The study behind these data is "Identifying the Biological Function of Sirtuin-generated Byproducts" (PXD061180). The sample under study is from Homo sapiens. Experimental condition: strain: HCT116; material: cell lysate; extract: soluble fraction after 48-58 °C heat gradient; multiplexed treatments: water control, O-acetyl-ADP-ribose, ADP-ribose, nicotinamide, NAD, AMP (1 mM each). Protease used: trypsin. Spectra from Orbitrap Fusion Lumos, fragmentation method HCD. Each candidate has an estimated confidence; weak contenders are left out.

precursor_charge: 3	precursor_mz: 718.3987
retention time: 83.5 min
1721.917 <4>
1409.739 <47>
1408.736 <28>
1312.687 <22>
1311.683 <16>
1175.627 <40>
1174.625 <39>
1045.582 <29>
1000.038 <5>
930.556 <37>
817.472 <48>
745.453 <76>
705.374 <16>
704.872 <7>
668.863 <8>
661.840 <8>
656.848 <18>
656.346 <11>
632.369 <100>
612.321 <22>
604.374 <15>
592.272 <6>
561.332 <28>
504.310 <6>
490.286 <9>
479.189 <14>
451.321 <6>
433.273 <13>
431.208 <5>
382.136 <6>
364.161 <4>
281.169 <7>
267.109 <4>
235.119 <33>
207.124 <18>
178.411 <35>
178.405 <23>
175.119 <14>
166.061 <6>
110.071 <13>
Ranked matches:
- (+304.21)-QAGALPHEDLPFWLVR (0.99)
Modifications: a TMTpro tag on the N-terminus
Chemical formula: C95[13C]7H154N24[15N]2O25
Theoretical neutral mass: 2152.1754 Da
Mass error: -0.5 ppm
Bond coverage: 11 of 15
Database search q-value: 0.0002
Protein: Lipase maturation factor 2 (LMF2, Q9BU23)
Location: 157-172
Order taken from the database: P11-V15
Fragment ions: y1 175.119 | y6 817.472 | y7 930.556 | y8 1045.582 | y9 1174.625 | y10 1311.683 | y10²⁺ 656.346 | y11 1408.736 | y11²⁺ 704.872 | b1 433.273 | b2 504.310 | b3 561.332 | b4 632.369 | b5 745.453 | b7²⁺ 490.286 | b9²⁺ 612.321 | b10²⁺ 668.863 | a4 604.374 | int(PH-CO) 207.124 | int(PH) 235.119 | int(HE) 267.109 | int(PHE) 364.161 | int(HED) 382.136 | int(PFW) 431.208 | int(PHED) 479.189 | int(PHEDL) 592.272 | Imm-H 110.071 | y9 13C 1175.627 | y10 13C 1312.687 | y11 13C 1409.739